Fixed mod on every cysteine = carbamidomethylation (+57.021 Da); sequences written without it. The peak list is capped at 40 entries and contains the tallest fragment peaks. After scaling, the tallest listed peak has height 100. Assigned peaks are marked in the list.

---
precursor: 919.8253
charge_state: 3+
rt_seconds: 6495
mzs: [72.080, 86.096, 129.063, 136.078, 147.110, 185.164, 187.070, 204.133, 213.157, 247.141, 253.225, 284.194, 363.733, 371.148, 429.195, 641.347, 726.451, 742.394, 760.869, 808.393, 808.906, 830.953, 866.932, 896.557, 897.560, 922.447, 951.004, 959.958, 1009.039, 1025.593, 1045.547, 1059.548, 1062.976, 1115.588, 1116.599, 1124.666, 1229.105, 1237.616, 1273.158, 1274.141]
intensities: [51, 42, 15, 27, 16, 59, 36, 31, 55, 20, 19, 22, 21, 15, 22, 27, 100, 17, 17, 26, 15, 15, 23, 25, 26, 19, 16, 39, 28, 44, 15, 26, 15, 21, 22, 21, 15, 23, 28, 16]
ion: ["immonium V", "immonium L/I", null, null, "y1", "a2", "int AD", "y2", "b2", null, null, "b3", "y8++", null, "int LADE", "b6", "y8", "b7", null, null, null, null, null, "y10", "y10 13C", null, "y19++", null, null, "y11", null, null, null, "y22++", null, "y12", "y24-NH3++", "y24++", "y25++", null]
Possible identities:
* VLADELTDQLDSPTLVEGLPGVGLVGK with a sodium ion in place of a proton (+21.982 Da); the site is not settled, probability 0.40

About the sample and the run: Biological source: Haloferax mediterranei ATCC 33500. Protein digestion was performed with trypsin. Dissociation method: CID.